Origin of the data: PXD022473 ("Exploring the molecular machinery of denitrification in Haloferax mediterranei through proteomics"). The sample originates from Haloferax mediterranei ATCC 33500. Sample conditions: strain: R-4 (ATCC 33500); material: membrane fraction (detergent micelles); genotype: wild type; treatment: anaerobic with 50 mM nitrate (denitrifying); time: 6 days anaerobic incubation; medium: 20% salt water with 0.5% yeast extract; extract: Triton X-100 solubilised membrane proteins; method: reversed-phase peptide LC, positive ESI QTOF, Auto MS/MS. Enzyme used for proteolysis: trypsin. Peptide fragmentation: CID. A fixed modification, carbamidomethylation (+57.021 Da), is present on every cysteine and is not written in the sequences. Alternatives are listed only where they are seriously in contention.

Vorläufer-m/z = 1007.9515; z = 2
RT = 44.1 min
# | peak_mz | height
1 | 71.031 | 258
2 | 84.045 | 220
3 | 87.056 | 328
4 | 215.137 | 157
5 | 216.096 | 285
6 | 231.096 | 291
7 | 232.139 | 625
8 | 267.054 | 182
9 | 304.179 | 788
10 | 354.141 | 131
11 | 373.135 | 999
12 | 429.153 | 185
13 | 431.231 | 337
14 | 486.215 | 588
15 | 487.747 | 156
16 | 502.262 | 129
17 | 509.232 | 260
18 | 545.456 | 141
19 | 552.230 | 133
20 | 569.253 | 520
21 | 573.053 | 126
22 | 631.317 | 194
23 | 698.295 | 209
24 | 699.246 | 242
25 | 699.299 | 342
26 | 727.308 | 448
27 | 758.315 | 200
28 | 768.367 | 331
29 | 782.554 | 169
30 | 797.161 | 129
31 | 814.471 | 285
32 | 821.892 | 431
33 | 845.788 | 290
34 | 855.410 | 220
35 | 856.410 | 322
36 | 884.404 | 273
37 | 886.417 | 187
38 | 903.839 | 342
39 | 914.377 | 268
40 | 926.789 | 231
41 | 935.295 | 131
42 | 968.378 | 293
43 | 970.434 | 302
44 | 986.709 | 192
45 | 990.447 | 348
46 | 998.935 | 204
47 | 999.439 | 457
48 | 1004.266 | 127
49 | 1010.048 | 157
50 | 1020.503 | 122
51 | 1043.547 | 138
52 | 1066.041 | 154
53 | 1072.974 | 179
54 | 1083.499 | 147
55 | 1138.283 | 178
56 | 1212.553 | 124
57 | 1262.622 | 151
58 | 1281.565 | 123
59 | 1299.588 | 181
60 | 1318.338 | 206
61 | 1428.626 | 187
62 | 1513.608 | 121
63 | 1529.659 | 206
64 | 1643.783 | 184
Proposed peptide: [Acetyl]-SNEITESEIDSHEAQAGR
Probability: 99%
Also possible: none
Modifications: acetylation on the N-terminus
Elemental formula: C80H127N25O36
Monoisotopic mass: 2013.8876 Da
Mass error: +0.4 ppm
Matched intensity: 50%
Backbone bonds with an ion: 14 of 17
Protein: DUF4212 domain-containing protein (HFX_5132, I3R9Q6)
Position in protein: 2-19
Observed mass: 2013.888 Da
Residues the ladder does not order: S1-N2, Q15-A16, G17-R18
Peaks accounted for: 232.139 y2, 431.231 y4, 502.262 y5, 631.317 y6, 768.367 y7, 855.410 y8, 970.434 y9, 1083.499 y10, 1212.553 y11, 1299.588 y12, 1428.626 y13, 1529.659 y14, 821.892 y15++, 886.417 y16++, 373.135 b3, 486.215 b4, 1513.608 b13, 1281.565 y12-H2O, 569.253 b5-H2O, 698.295 b6-H2O, 914.377 b8-H2O, 216.096 a2, 998.935 p-H2O++, 999.439 p-NH3++, 215.137 int(IT), 231.096 int(TE), 354.141 int(SHE), 87.056 imm. N